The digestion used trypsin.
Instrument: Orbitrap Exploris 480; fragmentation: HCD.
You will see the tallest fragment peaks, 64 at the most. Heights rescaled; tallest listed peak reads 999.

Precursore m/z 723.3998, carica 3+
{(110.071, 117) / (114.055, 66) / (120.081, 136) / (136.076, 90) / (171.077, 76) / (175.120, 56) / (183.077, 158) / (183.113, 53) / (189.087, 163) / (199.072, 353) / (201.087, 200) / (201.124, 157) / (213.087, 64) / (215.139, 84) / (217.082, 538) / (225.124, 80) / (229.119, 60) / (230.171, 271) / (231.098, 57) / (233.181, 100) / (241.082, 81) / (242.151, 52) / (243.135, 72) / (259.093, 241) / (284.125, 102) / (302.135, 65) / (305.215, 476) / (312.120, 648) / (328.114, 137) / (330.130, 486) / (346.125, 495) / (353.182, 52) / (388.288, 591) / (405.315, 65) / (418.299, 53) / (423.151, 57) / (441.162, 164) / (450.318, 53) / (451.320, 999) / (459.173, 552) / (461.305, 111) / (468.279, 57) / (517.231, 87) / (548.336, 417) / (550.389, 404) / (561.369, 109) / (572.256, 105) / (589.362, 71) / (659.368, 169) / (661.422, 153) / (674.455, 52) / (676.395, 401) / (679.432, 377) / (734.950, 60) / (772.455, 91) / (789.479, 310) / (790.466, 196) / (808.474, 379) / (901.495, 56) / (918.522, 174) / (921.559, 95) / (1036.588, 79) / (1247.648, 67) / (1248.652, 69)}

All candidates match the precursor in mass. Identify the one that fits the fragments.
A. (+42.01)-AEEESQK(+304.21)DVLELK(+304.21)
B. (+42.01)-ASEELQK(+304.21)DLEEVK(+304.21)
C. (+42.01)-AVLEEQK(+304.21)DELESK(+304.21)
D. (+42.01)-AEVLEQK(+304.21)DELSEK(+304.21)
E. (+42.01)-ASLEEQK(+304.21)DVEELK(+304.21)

Answer: B, (+42.01)-ASEELQK(+304.21)DLEEVK(+304.21).

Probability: 99%
What each peak is: y1+ (451.320) | b3-H2O+ (312.120) | b4+ (459.173) | SE internal (217.082) | SEE internal (346.125) | b3+ (330.130) | whole tag (305.215) | K(+304.21)D internal (548.336) | y2+ (550.389) | QK(+304.21)D internal (676.395) | y4+ (808.474) | y3+ (679.432) | SE-H2O internal (199.072) | LQK(+304.21)D internal (789.479) | EE internal (259.093) | b2+ (201.087) | y4-H2O+ (790.466) | b4-H2O+ (441.162) | SE-CO internal (189.087) | b2-H2O+ (183.077) | DL-CO internal (201.124) | y3-H2O+ (661.422) | SEE-H2O internal (328.114) | QK(+304.21) internal (561.369) | b5+ (572.256) | y5+ (921.559) | EL-CO internal (215.139) | EE-H2O internal (241.082) | EL-H2O internal (225.124) | y6+ (1036.588) | EL internal (243.135) | b8+ isotope (1248.652) | b8+ (1247.648) | b1+ (114.055) | a3+ (302.135) | DL internal (229.119) | y7++ (734.950) | EE-CO internal (231.098) | LQK(+304.21) internal (674.455) | LQ internal (242.151)